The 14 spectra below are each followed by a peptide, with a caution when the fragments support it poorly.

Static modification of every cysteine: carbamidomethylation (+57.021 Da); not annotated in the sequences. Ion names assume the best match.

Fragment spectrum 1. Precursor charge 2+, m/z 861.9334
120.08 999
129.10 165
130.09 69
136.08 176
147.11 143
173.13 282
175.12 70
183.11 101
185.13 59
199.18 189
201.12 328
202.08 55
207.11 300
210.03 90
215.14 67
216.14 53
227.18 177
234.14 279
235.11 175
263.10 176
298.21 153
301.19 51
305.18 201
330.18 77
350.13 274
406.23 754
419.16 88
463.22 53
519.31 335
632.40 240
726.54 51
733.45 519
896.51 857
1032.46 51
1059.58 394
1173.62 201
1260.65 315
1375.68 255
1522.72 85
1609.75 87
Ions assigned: {"147.11": "y1", "234.14": "y2", "305.18": "y3", "406.23": "y4", "519.31": "y5", "632.40": "y6", "733.45": "y7", "896.51": "y8", "1059.58": "y9", "1173.62": "y10", "1260.65": "y11", "1375.68": "y12", "201.12": "b2", "463.22": "b4", "129.10": "y1-H2O", "130.09": "y1-NH3", "216.14": "y2-H2O", "183.11": "b2-H2O", "330.18": "b3-H2O", "173.13": "a2", "199.18": "int LI-CO", "202.08": "int SN", "207.11": "int SF-CO", "215.14": "int TL", "227.18": "int LI", "235.11": "int SF", "263.10": "int FD", "350.13": "int SFD", "120.08": "Imm-F", "136.08": "Imm-Y"}
Peptide matches:
#1 ISFDSNYYTLITASK - secure, 99%
Formula: C79H119N17O26; Mass error: +0.6 ppm; Residues whose order the peaks leave open: I1-S2

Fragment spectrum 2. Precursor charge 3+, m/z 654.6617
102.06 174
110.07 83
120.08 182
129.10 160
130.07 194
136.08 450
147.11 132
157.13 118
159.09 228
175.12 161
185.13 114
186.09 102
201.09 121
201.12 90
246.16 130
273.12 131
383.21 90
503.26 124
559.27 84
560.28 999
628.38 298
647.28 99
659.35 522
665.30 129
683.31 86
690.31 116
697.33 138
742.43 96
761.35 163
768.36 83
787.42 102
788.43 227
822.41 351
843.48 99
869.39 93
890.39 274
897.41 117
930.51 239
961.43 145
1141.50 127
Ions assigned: {"147.11": "y1", "628.38": "y5", "742.43": "y6", "843.48": "y7", "930.51": "y8", "559.27": "b5", "690.31": "b6", "761.35": "b7", "890.39": "b8", "961.43": "b9", "129.10": "y1-H2O", "383.21": "int PWV", "102.06": "Imm-E", "159.09": "Imm-W"}
Peptide matches:
#1 SEKDVMAEAASTNPWVVK - secure, 99%
Formula: C85H136N22O29S; Mass error: +3.5 ppm; Residues whose order the peaks leave open: S1-V5, P14-V17

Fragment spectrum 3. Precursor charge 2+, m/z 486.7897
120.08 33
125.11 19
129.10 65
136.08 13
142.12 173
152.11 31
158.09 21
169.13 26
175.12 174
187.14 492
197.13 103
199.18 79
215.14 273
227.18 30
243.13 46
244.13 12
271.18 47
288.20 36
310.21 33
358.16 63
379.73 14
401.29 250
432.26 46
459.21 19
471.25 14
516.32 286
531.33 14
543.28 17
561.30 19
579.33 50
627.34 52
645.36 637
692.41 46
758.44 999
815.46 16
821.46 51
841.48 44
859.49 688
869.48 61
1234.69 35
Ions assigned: {"175.12": "y1", "288.20": "y2", "401.29": "y3", "516.32": "y4", "645.36": "y5", "758.44": "y6", "379.73": "y6^2", "859.49": "y7", "215.14": "b2", "158.09": "y1-NH3", "271.18": "y2-NH3", "627.34": "y5-H2O", "841.48": "y7-H2O", "197.13": "b2-H2O", "310.21": "b3-H2O", "187.14": "a2", "199.18": "int IL-CO", "227.18": "int IL", "243.13": "int IE", "358.16": "int IED", "459.21": "int TIED", "471.25": "int IEDI"}
Peptide matches:
#1 ITIEDILR - secure, 99%
Formula: C43H77N11O14; Mass error: -0.3 ppm; Residues whose order the peaks leave open: none

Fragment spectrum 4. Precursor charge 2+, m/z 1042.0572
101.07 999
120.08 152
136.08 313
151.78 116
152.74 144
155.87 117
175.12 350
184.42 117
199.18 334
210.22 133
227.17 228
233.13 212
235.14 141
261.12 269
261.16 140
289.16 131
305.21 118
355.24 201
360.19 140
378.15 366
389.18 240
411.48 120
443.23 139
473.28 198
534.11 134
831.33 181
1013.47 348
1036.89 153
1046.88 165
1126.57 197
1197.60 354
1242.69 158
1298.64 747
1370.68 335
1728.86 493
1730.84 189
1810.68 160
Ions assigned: {"175.12": "y1", "1013.47": "y8", "1126.57": "y9", "1197.60": "y10", "1298.64": "y11", "1728.86": "y15", "227.17": "b2", "355.24": "b3", "199.18": "a2", "233.13": "int PY-CO", "261.12": "int PY", "261.16": "int LF", "360.19": "int PYV", "389.18": "int QPY", "101.07": "Imm-Q", "120.08": "Imm-F", "136.08": "Imm-Y"}
Peptide matches:
#1 LLQPYVATALFCSPTFVR - probable, 90%
Formula: C98H151N23O25S; Mass error: +1.3 ppm; Residues whose order the peaks leave open: P4-A7, F11-V17

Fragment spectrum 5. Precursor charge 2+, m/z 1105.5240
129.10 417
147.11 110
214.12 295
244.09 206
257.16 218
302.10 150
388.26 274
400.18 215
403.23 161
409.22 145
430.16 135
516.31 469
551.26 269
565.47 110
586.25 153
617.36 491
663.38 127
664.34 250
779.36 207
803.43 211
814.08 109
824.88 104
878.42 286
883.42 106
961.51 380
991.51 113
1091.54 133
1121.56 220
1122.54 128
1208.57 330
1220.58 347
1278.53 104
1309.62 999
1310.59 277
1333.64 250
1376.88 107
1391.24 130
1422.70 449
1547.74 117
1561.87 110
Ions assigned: {"147.11": "y1", "388.26": "y3", "516.31": "y4", "617.36": "y5", "961.51": "y8", "1208.57": "y10", "1309.62": "y11", "1422.70": "y12", "214.12": "b3", "400.18": "b5", "586.25": "b7", "257.16": "y2-H2O", "883.42": "b10-H2O", "129.10": "a2", "244.09": "int GAD", "302.10": "int DAD"}
Peptide matches:
#1 GVGADADTTLTSCASWTQLQK - secure, 99%
Formula: C92H148N26O35S; Mass error: +0.6 ppm; Residues whose order the peaks leave open: G1-G3, A4-D5, A6-D7, S12-C13, A14-W16, L19-Q20

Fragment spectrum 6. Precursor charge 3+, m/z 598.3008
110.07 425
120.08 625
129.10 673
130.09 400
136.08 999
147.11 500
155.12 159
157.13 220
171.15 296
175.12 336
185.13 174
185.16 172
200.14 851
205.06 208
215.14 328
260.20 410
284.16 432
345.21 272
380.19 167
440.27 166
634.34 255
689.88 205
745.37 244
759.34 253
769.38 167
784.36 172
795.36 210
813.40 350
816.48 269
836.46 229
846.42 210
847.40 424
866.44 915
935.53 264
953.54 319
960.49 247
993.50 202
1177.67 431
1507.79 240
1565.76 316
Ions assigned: {"175.12": "y1", "440.27": "y3", "847.40": "y6", "960.49": "y7", "1565.76": "y12", "200.14": "a2", "110.07": "Imm-H", "136.08": "Imm-Y"}
Peptide matches:
#1 NIYSNQLIEYDKHR - probable, 90%
Formula: C79H121N23O25; Mass error: -5.5 ppm; Residues whose order the peaks leave open: N1-I2, Y3-L7, E9-D11, K12-H13

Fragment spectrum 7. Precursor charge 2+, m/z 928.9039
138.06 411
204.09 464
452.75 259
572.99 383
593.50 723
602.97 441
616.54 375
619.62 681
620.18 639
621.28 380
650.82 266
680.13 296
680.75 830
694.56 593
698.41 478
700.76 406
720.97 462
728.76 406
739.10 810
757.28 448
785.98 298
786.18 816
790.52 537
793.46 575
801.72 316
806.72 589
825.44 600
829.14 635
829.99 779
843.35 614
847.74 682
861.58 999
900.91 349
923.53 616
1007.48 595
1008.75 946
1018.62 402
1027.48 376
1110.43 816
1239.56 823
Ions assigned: {"1027.48": "y8", "1239.56": "y10"}
Peptide matches:
#1 EEASSNPDEKTCQFSK - uncertain, 60%

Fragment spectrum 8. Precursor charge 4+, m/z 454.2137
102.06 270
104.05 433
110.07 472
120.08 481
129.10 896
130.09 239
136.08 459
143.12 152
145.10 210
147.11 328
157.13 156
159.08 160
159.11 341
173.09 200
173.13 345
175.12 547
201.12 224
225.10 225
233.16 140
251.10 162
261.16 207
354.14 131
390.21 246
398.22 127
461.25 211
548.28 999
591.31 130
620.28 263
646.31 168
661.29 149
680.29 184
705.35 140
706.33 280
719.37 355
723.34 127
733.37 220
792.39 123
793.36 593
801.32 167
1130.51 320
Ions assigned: {"147.11": "y1", "261.16": "y3", "398.22": "y4", "225.10": "b2", "354.14": "b3", "129.10": "y1-H2O", "130.09": "y1-NH3", "102.06": "Imm-E", "110.07": "Imm-H", "136.08": "Imm-Y"}
Peptide matches:
#1 SHEVKDEGYEIEHGGK - probable, 90%
Formula: C77H116N22O29; Mass error: -1.2 ppm; Residues whose order the peaks leave open: S1-H2, V4-E12

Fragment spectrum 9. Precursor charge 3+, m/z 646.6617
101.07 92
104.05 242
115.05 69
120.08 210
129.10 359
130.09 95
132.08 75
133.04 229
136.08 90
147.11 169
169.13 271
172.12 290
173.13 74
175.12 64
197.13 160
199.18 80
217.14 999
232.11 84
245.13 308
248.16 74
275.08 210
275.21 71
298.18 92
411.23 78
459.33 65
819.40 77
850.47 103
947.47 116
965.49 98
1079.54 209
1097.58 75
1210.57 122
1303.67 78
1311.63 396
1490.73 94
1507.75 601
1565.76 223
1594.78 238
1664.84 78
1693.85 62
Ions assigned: {"147.11": "y1", "275.21": "y2", "459.33": "y4", "850.47": "y7", "965.49": "y8", "1079.54": "y9", "1210.57": "y10", "1311.63": "y11", "1507.75": "y13", "1594.78": "y14", "1693.85": "y15", "245.13": "b2", "129.10": "y1-H2O", "130.09": "y1-NH3", "1490.73": "y13-NH3", "217.14": "a2", "169.13": "int PV-CO", "197.13": "int PV", "298.18": "int PVT", "104.05": "Imm-M", "120.08": "Imm-F"}
Peptide matches:
#1 MIVSPVTMNDFEDALKK - secure, 99%
Formula: C85H140N20O27S2; Mass error: -0.3 ppm; Residues whose order the peaks leave open: M1-I2, P5-V6, F11-D13, A14-L15

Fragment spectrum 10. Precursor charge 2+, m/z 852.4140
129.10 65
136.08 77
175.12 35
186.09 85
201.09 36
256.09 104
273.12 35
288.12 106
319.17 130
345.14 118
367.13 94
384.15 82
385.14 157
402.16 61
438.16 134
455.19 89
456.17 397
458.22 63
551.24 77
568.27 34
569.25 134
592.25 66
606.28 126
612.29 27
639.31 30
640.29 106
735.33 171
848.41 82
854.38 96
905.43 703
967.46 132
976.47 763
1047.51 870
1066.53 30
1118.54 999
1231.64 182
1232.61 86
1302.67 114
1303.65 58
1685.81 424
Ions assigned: {"175.12": "y1", "319.17": "y3", "606.28": "y6", "735.33": "y7", "848.41": "y8", "905.43": "y9", "976.47": "y10", "1047.51": "y11", "1118.54": "y12", "1231.64": "y13", "1302.67": "y14", "186.09": "b2", "273.12": "b3", "402.16": "b4", "256.09": "b3-NH3", "384.15": "b4-H2O", "385.14": "b4-NH3", "455.19": "b5-H2O", "456.17": "b5-NH3", "568.27": "b6-H2O", "569.25": "b6-NH3", "639.31": "b7-H2O", "640.29": "b7-NH3", "201.09": "int EA", "288.12": "int SEA", "345.14": "int GSEA"}
Peptide matches:
#1 QGSEALAAAGIESAEGSR - secure, 99%
Formula: C68H114N22O29; Mass error: +0.7 ppm; Residues whose order the peaks leave open: Q1-G2, S13-E15, G16-S17

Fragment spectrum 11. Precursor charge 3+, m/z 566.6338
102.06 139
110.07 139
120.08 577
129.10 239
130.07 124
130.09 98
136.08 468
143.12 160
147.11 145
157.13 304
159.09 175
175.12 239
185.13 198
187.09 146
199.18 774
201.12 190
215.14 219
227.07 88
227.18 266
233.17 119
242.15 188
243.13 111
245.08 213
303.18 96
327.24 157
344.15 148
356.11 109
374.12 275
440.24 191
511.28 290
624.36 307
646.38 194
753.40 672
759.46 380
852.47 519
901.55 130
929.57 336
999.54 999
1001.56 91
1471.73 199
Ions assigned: {"175.12": "y1", "303.18": "y2", "440.24": "y3", "511.28": "y4", "624.36": "y5", "753.40": "y6", "852.47": "y7", "999.54": "y8", "1471.73": "y12", "227.18": "b2", "199.18": "a2", "157.13": "int LA-CO", "185.13": "int LA", "215.14": "int LE-CO", "227.07": "int ED-H2O", "243.13": "int LE", "245.08": "int ED", "344.15": "int DEV", "356.11": "int EDE-H2O", "374.12": "int EDE", "102.06": "Imm-E", "110.07": "Imm-H", "120.08": "Imm-F"}
Peptide matches:
#1 LLEDEVFVELAHQR - secure, 99%
Formula: C76H120N20O24; Mass error: +0.7 ppm; Residues whose order the peaks leave open: E3-V6

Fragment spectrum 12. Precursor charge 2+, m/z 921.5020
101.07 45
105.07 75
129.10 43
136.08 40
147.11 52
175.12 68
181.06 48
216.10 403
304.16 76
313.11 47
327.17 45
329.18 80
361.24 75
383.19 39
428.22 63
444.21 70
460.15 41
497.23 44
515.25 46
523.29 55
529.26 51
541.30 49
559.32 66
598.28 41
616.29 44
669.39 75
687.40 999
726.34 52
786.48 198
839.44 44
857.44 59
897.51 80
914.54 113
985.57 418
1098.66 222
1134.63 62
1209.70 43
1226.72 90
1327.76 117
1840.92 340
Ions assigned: {"147.11": "y1", "361.24": "y3", "687.40": "y6", "786.48": "y7", "914.54": "y8", "985.57": "y9", "1098.66": "y10", "1226.72": "y11", "1327.76": "y12", "216.10": "b2", "329.18": "b3", "444.21": "b4", "515.25": "b5", "616.29": "b6", "857.44": "b8", "129.10": "y1-H2O", "669.39": "y6-H2O", "897.51": "y8-NH3", "1209.70": "y11-NH3", "497.23": "b5-H2O", "598.28": "b6-H2O", "726.34": "b7-H2O", "839.44": "b8-H2O", "327.17": "int PTQ", "428.22": "int QLDA", "541.30": "int PTQTL", "101.07": "Imm-Q"}
Peptide matches:
#1 SQLDATQLAQVPTQTLK - secure, 99%
Formula: C79H136N22O28; Mass error: +0.0 ppm; Residues whose order the peaks leave open: S1-Q2, P12-Q14, T15-L16

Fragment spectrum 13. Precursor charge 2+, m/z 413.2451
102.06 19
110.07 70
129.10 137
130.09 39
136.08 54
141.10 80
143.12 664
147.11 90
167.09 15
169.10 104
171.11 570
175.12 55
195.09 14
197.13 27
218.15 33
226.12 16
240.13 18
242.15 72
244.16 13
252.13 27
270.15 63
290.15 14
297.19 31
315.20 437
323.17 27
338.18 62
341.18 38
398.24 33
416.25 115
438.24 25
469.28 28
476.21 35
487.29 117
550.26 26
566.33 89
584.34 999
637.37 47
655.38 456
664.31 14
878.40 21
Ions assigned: {"147.11": "y1", "218.15": "y2", "315.20": "y3", "416.25": "y4", "487.29": "y5", "584.34": "y6", "655.38": "y7", "171.11": "b2", "242.15": "b3", "129.10": "y1-H2O", "130.09": "y1-NH3", "297.19": "y3-H2O", "398.24": "y4-H2O", "469.28": "y5-H2O", "566.33": "y6-H2O", "637.37": "y7-H2O", "143.12": "a2", "141.10": "int AP-CO", "169.10": "int AP", "240.13": "int APA", "252.13": "int PAT-H2O", "270.15": "int PAT", "341.18": "int APAT", "438.24": "int PATPA"}
Peptide matches:
#1 AVAPATPAK - secure, 99%
Formula: C37H64N10O11; Mass error: +0.1 ppm; Residues whose order the peaks leave open: A1-V2

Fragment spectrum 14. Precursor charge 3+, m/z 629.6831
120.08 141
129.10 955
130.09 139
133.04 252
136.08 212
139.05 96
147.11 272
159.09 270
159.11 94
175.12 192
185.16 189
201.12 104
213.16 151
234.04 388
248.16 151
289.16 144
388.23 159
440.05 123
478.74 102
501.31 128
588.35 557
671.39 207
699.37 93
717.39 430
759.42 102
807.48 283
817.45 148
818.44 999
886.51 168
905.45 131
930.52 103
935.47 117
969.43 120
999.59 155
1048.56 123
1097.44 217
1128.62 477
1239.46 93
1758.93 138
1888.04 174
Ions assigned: {"147.11": "y1", "248.16": "y2", "817.45": "y7", "930.52": "y8", "1128.62": "y10", "1758.93": "y15", "759.42": "b6", "129.10": "y1-H2O", "130.09": "y1-NH3", "159.09": "Imm-W"}
Peptide matches:
#1 KNTTWKPTINLDNLTK - probable, 90%
Formula: C84H139N23O26; Mass error: +0.7 ppm; Residues whose order the peaks leave open: N2-K6, P7-T8, N10-L14

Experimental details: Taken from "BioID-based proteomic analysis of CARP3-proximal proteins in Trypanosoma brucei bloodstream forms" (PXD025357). Sampled organism(s): Trypanosoma brucei. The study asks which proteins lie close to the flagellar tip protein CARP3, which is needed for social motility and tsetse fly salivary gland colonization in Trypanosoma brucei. Cleavage enzyme: trypsin. Spectrometer: Q Exactive. Note that fragments of known charge are reported as if singly charged.